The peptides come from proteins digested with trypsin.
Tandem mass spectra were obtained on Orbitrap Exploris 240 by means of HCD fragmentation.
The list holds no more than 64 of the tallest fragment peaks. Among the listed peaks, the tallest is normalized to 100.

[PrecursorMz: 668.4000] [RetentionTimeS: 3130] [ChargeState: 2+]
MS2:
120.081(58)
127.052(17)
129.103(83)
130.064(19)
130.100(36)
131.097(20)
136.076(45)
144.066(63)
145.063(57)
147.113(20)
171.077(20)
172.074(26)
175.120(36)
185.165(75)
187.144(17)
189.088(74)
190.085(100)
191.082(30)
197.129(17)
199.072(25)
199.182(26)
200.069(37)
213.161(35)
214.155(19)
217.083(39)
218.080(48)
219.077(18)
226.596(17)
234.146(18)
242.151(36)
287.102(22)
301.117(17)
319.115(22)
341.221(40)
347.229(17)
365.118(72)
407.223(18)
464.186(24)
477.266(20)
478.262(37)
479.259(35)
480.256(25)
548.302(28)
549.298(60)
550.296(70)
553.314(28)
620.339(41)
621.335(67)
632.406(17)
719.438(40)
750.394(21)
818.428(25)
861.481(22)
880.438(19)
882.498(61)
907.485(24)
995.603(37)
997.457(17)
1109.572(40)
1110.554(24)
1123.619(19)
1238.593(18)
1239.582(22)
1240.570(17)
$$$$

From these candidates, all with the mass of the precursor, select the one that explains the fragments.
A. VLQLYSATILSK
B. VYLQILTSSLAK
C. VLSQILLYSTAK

The answer is A. For the b and y ions, the match counts are 9 for A, 2 for B and 3 for C.

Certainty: secure
Peak assignments:
y1: 147.11
y2: 234.15
y3: 347.23
y6: 632.41
y7: 719.44
y8: 882.50
y10: 1123.62
b2: 213.16
b3: 341.22
y1-H2O: 129.10
y10-H2O^2+: 553.31
a2: 185.17
imm. Y: 136.08